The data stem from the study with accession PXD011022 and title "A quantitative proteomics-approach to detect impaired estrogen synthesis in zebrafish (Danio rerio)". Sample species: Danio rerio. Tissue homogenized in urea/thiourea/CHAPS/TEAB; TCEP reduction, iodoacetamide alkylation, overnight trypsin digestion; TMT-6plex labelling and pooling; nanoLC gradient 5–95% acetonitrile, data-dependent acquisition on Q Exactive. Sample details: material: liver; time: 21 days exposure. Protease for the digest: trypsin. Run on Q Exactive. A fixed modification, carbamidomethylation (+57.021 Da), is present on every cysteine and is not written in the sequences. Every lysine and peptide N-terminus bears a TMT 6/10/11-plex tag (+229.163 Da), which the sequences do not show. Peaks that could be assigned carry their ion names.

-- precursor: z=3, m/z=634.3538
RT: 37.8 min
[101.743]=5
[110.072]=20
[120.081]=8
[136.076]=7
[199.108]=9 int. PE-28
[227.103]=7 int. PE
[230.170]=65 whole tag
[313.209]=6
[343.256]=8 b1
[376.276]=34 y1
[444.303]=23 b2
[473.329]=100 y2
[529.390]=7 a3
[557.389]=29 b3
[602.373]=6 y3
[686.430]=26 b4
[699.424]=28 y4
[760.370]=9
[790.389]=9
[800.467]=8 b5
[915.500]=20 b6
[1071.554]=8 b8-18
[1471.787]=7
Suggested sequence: ITIENDSSLPEPK
Posterior probability: 0.99
Molecular formula: C78[13C]8H143N17[15N]2O28 | Precursor mass error: -8.6 ppm | Bonds covered: 10 of 12 | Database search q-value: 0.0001 | Protein match: Asparagine--tRNA ligase, cytoplasmic (nars1, A0A8N7TDX3) | Measured neutral mass: 1900.040 Da | Order not fixed by the main ion series: S7-L9